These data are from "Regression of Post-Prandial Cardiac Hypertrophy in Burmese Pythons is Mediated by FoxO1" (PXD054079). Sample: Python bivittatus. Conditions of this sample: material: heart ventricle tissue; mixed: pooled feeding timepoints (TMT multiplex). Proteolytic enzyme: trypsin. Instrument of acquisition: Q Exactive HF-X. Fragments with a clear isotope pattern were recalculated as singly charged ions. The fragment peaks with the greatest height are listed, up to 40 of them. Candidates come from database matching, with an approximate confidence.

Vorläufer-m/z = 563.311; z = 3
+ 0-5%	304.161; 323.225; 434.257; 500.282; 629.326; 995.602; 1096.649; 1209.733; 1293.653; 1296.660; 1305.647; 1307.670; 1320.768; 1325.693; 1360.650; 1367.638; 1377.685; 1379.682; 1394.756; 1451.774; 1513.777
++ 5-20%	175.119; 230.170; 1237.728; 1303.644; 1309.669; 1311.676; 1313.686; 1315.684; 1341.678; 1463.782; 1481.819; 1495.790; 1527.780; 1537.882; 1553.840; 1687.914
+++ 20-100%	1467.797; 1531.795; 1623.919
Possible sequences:
1. [TMTpro]-EK[TMTpro]EELM[Oxidation]ER: 0.90
Mods: a TMTpro tag on the N-terminus, a TMTpro tag on K2 and oxidation on M6
Theoretical neutral mass: 1686.9108 Da
Backbone bonds with an ion: 5 of 7
Protein: Radixin isoform X1 (RDX, A0A9F2QYL4)
Species: Python bivittatus
Order taken from the database: K2-E3, E4-L5
Explained peaks: 175.119 (y1); 304.161 (y2); 434.257 (b1); 500.282 (y4-CH4SO); 629.326 (y5-CH4SO); 995.602 (b3); 1209.733 (a5); 1237.728 (b5); 1320.768 (b6-CH4SO); 1495.790 (b7-H2O); 1687.914 (parent)